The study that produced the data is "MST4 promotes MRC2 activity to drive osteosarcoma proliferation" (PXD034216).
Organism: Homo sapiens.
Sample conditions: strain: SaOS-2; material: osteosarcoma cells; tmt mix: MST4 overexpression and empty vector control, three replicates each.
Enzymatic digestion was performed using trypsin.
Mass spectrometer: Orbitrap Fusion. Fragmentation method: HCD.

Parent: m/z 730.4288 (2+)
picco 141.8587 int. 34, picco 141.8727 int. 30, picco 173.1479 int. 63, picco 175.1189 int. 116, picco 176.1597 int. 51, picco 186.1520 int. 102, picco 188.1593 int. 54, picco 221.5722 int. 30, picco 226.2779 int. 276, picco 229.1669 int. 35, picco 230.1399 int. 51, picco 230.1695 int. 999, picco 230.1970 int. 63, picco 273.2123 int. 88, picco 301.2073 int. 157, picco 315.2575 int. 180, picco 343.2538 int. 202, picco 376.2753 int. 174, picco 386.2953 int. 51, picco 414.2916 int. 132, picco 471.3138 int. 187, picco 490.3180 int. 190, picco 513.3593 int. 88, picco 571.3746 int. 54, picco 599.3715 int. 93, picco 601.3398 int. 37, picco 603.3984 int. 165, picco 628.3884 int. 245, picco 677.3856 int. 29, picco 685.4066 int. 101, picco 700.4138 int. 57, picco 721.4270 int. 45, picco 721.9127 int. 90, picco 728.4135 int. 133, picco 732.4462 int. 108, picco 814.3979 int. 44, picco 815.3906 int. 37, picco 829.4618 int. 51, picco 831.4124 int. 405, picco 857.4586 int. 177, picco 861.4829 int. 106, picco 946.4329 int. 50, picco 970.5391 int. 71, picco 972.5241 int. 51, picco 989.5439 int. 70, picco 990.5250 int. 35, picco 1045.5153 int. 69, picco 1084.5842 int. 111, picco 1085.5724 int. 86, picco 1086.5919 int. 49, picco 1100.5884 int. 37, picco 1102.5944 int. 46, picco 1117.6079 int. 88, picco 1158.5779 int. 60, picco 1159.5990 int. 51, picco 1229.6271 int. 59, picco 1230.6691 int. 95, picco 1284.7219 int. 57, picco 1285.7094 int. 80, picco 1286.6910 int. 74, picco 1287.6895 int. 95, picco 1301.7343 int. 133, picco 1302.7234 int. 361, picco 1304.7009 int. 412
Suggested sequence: [+229.1629]-LQQEELNK[+229.1629]
Confidence: confident, 99%
PTMs: a TMT 6/10/11-plex tag on the N-terminus and a TMT 6/10/11-plex tag on K8; Error: -1.2 ppm; Explained intensity: 45%; From protein: Protein CIP2A (CIP2A, Q8TCG1); Position in protein: 873-880; Protein's organism: Homo sapiens; Residues the ladder does not order: none
Ion assignments: cleaved tag at 230.17; a1 at 315.26; b1 at 343.25; y1 at 376.28; b2 at 471.31; y2 at 490.32; a3 at 571.37; b3 at 599.37; y3 at 603.40; a4 at 700.41; precursor-H2O^2 at 721.43; precursor-NH3^2 at 721.91; b4 at 728.41; y4 at 732.45; a5 at 829.46; b5 at 857.46; y5 at 861.48; b6 at 970.54; y6-NH3 at 972.52; y6 at 989.54; b7 at 1084.58; y7-NH3 at 1100.59; y7 at 1117.61